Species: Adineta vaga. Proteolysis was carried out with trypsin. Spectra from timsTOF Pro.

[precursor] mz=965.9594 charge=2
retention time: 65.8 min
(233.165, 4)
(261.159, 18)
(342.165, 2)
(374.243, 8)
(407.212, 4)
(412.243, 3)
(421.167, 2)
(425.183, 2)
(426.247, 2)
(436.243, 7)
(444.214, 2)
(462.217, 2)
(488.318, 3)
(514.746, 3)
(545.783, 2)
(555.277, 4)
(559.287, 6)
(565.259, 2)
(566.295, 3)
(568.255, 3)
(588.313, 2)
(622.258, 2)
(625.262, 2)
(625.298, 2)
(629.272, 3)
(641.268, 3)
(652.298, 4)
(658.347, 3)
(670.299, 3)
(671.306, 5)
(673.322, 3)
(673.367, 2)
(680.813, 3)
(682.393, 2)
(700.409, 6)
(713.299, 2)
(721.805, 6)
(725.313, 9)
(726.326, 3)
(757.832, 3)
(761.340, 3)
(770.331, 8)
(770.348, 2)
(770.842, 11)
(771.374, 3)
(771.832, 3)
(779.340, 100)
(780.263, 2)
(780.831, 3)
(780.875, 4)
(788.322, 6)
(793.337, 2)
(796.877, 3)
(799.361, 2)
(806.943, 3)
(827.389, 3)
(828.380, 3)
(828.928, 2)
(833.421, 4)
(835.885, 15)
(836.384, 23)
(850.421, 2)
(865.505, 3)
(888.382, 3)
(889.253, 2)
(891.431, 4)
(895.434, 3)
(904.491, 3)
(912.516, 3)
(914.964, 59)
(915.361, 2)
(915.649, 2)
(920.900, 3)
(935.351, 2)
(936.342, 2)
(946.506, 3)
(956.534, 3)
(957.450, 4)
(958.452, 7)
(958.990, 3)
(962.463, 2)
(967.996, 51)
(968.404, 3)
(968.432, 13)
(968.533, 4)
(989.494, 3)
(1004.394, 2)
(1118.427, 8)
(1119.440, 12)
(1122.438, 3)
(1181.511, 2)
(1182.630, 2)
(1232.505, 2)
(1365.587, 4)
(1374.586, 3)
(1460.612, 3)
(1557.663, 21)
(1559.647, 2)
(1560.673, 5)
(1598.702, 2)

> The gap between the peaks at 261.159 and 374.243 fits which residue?
A residue mass of 113.084, that of leucine or isoleucine (L/I), matches the observed gap of 113.084.

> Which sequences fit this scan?
IFIPQTLDDYC(cam)ETTSK, probability 99%

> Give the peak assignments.
233.165 is a(2), 261.159 is b(2), 374.243 is b(3), 436.243 is y(4), 555.277 is int. PQTLD, 670.299 is int. PQTLDD, 682.393 is b(6)-H2O, 700.409 is b(6), 721.805 is y(12)-H2O++, 725.313 is y(6), 770.331 is y(13)-H2O++, 770.842 is y(13)-NH3++, 779.340 is y(13)++, 835.885 is y(14)++, 836.384 is y(14)++ isotope, 888.382 is y(7), 957.450 is precursor-NH3++, 1118.427 is y(9), 1460.612 is y(12), 1557.663 is y(13)